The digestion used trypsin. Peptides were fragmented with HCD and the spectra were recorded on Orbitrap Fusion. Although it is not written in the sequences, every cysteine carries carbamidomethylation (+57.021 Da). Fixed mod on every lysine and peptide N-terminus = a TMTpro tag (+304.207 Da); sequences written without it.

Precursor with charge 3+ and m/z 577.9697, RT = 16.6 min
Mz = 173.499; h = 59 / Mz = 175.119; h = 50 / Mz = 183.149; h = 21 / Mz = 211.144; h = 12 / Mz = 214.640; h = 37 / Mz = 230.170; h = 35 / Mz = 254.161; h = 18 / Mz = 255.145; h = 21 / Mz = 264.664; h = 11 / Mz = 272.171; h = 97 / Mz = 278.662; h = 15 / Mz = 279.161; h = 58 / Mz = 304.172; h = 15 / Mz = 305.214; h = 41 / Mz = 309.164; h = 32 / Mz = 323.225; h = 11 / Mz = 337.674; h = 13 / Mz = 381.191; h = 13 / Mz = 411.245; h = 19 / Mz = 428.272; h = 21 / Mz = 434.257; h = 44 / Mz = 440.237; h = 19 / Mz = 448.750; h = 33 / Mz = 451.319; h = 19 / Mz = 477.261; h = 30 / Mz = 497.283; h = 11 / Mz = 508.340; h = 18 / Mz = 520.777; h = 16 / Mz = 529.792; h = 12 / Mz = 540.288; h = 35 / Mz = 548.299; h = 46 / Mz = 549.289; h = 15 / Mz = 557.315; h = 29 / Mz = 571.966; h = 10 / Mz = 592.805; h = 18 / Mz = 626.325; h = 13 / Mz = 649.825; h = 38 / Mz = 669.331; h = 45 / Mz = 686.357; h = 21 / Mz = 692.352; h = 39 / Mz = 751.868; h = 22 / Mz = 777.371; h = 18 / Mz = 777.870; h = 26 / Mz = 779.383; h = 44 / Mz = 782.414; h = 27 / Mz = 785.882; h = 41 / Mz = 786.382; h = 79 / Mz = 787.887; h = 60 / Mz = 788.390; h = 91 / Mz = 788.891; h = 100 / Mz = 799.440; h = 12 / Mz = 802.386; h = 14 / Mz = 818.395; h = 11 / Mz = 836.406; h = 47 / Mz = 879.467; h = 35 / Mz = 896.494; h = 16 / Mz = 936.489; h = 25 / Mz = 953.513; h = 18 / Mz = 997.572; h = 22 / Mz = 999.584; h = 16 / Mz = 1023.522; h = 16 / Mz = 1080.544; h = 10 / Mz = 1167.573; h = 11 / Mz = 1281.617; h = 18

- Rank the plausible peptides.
  ENSGSGPLEERPR
Match confidence: 99%

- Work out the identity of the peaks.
  - y1, 175.119
- internal-PL-CO, 183.149
- internal-PL, 211.144
- y3++, 214.640
- y2-H2O, 254.161
- y2-NH3, 255.145
- y2, 272.171
- y4++, 279.161
- tag ion, 305.214
- y3-NH3, 411.245
- y3, 428.272
- b1, 434.257
- y7-NH3++, 440.237
- y7++, 448.750
- y8++, 477.261
- y9++, 520.777
- y4-NH3, 540.288
- b2, 548.299
- y10++, 549.289
- y4, 557.315
- p-H2O+++, 571.966
- y11++, 592.805
- y12++, 649.825
- y5-NH3, 669.331
- y5, 686.357
- b4, 692.352
- b5, 779.383
- y6-NH3, 782.414
- y6, 799.440
- b6-H2O, 818.395
- b6, 836.406
- y7-NH3, 879.467
- y7, 896.494
- y8-NH3, 936.489
- y8, 953.513
- y9-NH3, 1023.522
- y10-NH3, 1080.544
- y11-NH3, 1167.573
- y12-NH3, 1281.617

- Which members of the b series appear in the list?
  b1, b2, b4, b5 and b6.

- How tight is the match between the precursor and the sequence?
  Since the calculated m/z is 577.9697, the error works out to 0.0 ppm.

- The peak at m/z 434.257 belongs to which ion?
  m/z 434.257 corresponds to b1, i.e. the first residue (E), charge 1+.